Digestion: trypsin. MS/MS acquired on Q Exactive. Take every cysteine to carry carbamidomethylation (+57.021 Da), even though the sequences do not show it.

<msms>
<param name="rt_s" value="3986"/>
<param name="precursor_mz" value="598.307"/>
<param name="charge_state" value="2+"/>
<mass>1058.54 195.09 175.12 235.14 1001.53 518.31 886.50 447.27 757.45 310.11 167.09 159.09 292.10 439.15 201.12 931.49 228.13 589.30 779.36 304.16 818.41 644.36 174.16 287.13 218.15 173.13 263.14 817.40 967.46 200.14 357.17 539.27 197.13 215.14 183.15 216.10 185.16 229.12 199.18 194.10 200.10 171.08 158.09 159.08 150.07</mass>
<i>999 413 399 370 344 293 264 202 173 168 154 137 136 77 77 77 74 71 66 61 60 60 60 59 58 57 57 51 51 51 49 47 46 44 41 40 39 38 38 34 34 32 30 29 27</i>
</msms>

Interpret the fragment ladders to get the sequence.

Converting the precursor at m/z 598.307 (2+) to neutral mass gives 1194.599 Da.

Series: y; read from: C-terminus; start: water plus a proton (19.018):
y1 175.12: +156.10 = R
y2 304.16: +129.04 = E
y ion 644.36: +340.20 = a gap, left open
y ion 757.45: +113.09 = L/I
y ion 886.50: +129.05 = E
y ion 1001.53: +115.03 = D
y ion 1058.54: +57.01 = G
Spacing between the final y ion and MH+: 137.07 = H

Start at 1.007 (a proton) and follow the b series from the N-terminus:
b2 195.09: +194.08 = maybe G + H; order not shown
b3 310.11: +115.02 = D
b4 439.15: +129.04 = E
b ion 779.36: +340.21 = a gap, left open
Last b ion to MH+ minus water: 398.24 = a gap, left open

Across the two ladders, b 779.36 to the complement of y 644.36: 227.11 = a gap, left open
Across the two ladders, b 779.36 to the complement of y 304.16: 113.09 = L/I

Result: HGDEL{227.11}LER, incomplete where a mass is shown. Mass does not tell L from I, so L stands for either.

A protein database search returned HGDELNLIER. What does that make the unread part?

Gap 227.11 -> NL (227.127)
Total: 1194.599 Da calculated, 1194.599 Da from the precursor.

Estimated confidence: high
Annotation: 1058.54 y9+; 195.09 b2+; 175.12 y1+; 1001.53 y8+; 886.50 y7+; 757.45 y6+; 310.11 b3+; 167.09 a2+; 292.10 b3-H2O+; 439.15 b4+; 228.13 internal LN; 589.30 p-H2O++; 779.36 b7+; 304.16 y2+; 644.36 y5+; 287.13 y2-NH3+; 200.14 internal LN-CO; 357.17 internal ELN; 158.09 y1-NH3+